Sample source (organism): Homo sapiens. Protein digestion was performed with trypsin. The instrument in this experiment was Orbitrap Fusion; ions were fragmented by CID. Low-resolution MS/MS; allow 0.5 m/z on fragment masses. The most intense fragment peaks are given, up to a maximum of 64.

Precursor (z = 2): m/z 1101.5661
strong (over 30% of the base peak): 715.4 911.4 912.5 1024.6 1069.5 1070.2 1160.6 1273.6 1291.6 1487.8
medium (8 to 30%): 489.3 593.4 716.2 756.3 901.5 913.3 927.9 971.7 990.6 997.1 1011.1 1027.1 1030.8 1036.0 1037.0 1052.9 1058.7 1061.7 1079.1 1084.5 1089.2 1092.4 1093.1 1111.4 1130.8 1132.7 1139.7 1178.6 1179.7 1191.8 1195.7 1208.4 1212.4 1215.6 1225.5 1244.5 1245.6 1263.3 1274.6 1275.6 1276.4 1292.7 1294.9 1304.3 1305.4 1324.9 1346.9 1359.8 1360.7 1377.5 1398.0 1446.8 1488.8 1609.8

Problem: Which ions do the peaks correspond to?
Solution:
| m/z | ion |
|---|---|
| 911.4 | y8 |
| 715.4 | y6 |
| 1291.6 | b9 |
| 912.5 | y8 13C |
| 1024.6 | y9 |
| 1160.6 | b8-H2O |
| 1273.6 | b9-H2O |
| 1487.8 | b11 |
| 1274.6 | b9-H2O 13C |
| 990.6 | b6 |
| 756.3 | b4 |
| 1178.6 | b8 |
| 593.4 | b3 |
| 1195.7 | y11-NH3 |
| 1111.4 | y10 |
| 1446.8 | y13 |
| 1212.4 | y11 |
| 1488.8 | b11 13C |
| 1359.8 | y12 |
| 1179.7 | b8 13C |
| 489.3 | y4 |
| 716.2 | y6 13C |
| 1292.7 | b9 13C |
| 1609.8 | y14 |

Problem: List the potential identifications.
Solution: (+229.16)-YAEYSFTSLPVPESNLR - 99%

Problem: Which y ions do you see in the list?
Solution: y4, y6, y8, y9, y10, y11, y12, y13 and y14.